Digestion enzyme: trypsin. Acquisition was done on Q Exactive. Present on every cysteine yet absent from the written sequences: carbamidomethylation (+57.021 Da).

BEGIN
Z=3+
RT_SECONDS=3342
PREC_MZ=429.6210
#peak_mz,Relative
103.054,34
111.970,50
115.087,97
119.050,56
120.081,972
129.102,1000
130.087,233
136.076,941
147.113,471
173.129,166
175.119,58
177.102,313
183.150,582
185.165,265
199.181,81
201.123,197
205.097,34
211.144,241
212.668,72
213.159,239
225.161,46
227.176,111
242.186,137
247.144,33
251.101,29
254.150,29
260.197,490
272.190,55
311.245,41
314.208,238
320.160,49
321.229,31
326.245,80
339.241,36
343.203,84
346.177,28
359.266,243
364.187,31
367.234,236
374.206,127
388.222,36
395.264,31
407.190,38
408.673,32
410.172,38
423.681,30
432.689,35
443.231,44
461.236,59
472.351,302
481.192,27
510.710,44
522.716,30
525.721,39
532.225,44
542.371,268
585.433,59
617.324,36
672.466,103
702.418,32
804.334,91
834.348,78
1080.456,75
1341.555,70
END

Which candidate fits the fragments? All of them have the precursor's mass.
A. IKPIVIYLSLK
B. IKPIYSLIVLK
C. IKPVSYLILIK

B, i.e. IKPIYSLIVLK. Ion types: b and y; matched: 4 for A, 9 for B and 4 for C.

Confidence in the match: firm, 99%
Assigned peaks: 129.102 is y1-H2O; 130.087 is y1-NH3; 136.076 is immonium Y; 147.113 is y1; 225.161 is b2-NH3; 242.186 is b2; 260.197 is y2; 311.245 is a3; 314.208 is internal SLI; 321.229 is b3-H2O; 326.245 is internal LIV; 339.241 is b3; 343.203 is b6-NH3^2; 346.177 is internal IYS-H2O; 359.266 is y3; 364.187 is internal IYS; 374.206 is internal PIY; 461.236 is internal PIYS; 472.351 is y4; 585.433 is y5; 672.466 is y6; 702.418 is b6